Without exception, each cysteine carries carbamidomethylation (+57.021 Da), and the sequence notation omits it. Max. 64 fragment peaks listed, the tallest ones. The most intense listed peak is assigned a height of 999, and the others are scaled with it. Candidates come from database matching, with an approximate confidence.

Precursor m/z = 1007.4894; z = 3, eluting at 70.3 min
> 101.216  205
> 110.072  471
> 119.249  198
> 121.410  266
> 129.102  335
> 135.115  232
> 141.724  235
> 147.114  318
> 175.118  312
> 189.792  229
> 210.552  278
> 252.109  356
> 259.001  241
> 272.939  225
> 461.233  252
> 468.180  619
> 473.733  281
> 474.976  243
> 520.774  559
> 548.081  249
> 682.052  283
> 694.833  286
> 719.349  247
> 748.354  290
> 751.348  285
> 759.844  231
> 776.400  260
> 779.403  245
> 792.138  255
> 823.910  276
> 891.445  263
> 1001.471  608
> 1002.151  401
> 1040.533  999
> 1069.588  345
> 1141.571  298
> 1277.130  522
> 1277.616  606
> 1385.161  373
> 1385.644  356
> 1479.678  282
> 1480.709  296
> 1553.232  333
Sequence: HNTDPVQVDLESAGSLSETPQAPENTKR
Match confidence: 60%
Could also be: none
Interpreted peaks: 1040.533 (y9) | 468.180 (b4) | 1001.471 (precursor-H2O+++) | 520.774 (y9++) | 1277.130 (y24++) | 110.072 (imm H) | 1385.161 (y26++) | 252.109 (b2) | 175.118 (y1) | 1141.571 (y10) | 694.833 (b13-H2O++) | 891.445 (b8) | 779.403 (y14++)

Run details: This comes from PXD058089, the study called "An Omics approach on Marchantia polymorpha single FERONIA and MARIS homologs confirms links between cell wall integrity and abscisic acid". The biological material was derived from Marchantia polymorpha. Digestion enzyme: trypsin. Instrument used: Q Exactive Plus. Fragmentation used: HCD.